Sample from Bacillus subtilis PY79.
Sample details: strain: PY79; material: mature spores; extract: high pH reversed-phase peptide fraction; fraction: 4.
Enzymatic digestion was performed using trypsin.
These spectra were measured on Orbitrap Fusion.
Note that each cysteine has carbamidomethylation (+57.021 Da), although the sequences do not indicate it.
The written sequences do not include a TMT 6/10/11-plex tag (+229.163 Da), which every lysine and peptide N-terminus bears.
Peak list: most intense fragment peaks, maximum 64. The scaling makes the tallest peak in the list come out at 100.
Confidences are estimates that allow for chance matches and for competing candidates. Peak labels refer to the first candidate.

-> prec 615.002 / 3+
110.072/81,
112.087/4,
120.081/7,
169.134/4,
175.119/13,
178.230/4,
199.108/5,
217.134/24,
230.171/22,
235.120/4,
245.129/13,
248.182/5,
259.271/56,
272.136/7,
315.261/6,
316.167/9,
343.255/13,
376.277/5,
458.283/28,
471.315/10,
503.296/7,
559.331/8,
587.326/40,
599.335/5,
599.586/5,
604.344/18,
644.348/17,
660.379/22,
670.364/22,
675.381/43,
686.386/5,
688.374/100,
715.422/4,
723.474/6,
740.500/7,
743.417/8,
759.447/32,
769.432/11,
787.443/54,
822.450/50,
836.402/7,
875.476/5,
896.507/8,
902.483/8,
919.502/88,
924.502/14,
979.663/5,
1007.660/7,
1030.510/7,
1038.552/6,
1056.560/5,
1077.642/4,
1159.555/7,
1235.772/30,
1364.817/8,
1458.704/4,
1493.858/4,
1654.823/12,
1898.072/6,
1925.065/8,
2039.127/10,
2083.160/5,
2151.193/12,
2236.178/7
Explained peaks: {"175.12": "y_1 +R", "503.30": "y_4 +TLN", "604.34": "y_5 +T", "675.38": "y_6 +A", "822.45": "y_7 +F", "919.50": "y_8 +P", "1056.56": "y_9 +H", "343.26": "b_1 +L", "458.28": "b_2 +D", "587.33": "b_3 +E", "688.37": "b_4 +T", "787.44": "b_5 +V", "924.50": "b_6 +H", "272.14": "y_2-NH3", "902.48": "y_8-NH3", "1038.55": "y_9-H2O", "670.36": "b_4-H2O", "769.43": "b_5-H2O", "315.26": "a_1", "559.33": "a_3", "660.38": "a_4", "759.45": "a_5", "896.51": "a_6", "217.13": "int. PF-CO", "235.12": "int. HP", "245.13": "int. PF", "316.17": "int. PFA", "110.07": "immonium H", "112.09": "immonium R-NH3", "120.08": "immonium F", "230.17": "intact tag"}
Top hit: LDETVHPFATTLNR, 0.99
Calculated monoisotopic mass: 1841.9839 Da; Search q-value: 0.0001; Precursor neutral mass: 1841.984 Da